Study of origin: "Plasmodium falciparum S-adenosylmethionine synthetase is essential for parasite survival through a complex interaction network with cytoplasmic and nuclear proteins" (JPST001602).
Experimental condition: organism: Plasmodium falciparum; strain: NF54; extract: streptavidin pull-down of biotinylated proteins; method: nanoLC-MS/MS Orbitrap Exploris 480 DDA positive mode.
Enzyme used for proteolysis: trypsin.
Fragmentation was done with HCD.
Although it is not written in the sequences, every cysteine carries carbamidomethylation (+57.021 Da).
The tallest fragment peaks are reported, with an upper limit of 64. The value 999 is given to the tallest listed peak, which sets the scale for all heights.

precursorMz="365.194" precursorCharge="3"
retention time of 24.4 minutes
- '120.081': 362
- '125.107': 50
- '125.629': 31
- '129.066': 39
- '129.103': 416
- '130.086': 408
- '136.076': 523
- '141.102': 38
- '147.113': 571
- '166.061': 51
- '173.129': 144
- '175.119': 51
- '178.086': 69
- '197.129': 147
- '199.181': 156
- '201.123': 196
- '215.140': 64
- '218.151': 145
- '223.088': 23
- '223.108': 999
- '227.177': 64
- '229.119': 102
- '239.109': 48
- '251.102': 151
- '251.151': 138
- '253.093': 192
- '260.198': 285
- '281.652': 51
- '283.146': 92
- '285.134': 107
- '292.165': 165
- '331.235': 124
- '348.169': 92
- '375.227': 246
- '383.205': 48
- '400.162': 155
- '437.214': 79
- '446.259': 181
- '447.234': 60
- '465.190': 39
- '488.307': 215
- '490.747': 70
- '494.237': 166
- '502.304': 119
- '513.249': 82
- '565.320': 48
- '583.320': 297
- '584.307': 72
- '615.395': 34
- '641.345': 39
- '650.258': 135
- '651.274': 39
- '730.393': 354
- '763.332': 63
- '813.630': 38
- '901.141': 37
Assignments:
120.081 imm F
129.103 y1-H2O
130.086 y1-NH3
136.076 imm Y
147.113 y1
173.129 a2
201.123 b2
218.151 y2
223.108 int SY-CO
229.119 int DL
251.102 int SY
253.093 int HD
285.134 int FH
292.165 y5²⁺
331.235 y3
400.162 int FHD
437.214 int HDLA
446.259 y4
447.234 y7²⁺
490.747 y8²⁺
513.249 int FHDL
583.320 y5
730.393 y6
Match: LSYFHDLAK
Match confidence: 0.99
Alternatives: none
Modified residues: none; Formula: C52H76N12O14; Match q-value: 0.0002; Measured neutral mass: 1092.560 Da